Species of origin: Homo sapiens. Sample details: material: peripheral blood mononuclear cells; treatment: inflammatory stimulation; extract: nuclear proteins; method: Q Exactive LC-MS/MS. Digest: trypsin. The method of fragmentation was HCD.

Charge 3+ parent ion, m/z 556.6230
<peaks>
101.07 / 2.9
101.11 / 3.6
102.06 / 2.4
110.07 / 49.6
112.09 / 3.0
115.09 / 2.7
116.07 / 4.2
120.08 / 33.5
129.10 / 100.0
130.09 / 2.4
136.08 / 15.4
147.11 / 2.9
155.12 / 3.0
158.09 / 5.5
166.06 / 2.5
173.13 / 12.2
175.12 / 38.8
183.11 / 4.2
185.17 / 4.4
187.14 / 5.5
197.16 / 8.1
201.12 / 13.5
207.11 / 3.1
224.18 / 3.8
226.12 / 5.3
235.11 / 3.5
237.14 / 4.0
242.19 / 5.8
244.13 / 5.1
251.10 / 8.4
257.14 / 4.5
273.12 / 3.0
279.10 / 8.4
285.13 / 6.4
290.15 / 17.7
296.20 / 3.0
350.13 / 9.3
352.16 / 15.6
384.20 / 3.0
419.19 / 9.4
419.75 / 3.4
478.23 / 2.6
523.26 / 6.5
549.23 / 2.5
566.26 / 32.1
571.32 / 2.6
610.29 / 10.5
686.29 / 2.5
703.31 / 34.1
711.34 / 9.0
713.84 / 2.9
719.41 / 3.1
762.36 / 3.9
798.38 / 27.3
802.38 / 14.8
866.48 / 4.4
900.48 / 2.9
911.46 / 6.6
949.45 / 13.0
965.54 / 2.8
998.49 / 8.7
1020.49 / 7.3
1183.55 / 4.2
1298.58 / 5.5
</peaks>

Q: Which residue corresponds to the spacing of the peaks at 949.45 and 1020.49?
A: Taking the difference yields 71.04, in agreement with alanine (A), residue mass 71.04.

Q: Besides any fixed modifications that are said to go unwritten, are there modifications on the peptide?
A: No, there is none to report.

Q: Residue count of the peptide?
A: The peptide is 13 residues long.

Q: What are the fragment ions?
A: y1 175.12, y2 290.15, y3 419.19, y4 566.26, y5 703.31, y5++ 352.16, y6 802.38, y7 949.45, y8 1020.49, y9 1183.55, y10 1298.58, y11++ 713.84, b2 242.19, b6 719.41, b7 866.48, b8 965.54, y1-NH3 158.09, y2-NH3 273.12, y4-NH3 549.23, y5-NH3 686.29, b2-H2O 224.18, a1 101.11, int(YA-CO) 207.11, int(YA) 235.11, int(VH) 237.14, int(KD) 244.13, int(DY-CO) 251.10, int(HF-CO) 257.14, int(DY) 279.10, int(HF) 285.13, int(DYA) 350.13, int(FVH) 384.20, int(KDYA) 478.23, Imm-E 102.06, Imm-H 110.07, Imm-R-NH3 112.09, Imm-F 120.08, Imm-Y 136.08

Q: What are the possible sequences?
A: KLKDYAFVHFEDR [99%]

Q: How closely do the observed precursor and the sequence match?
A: The error is +0.3 ppm, given a calculated m/z of 556.6229.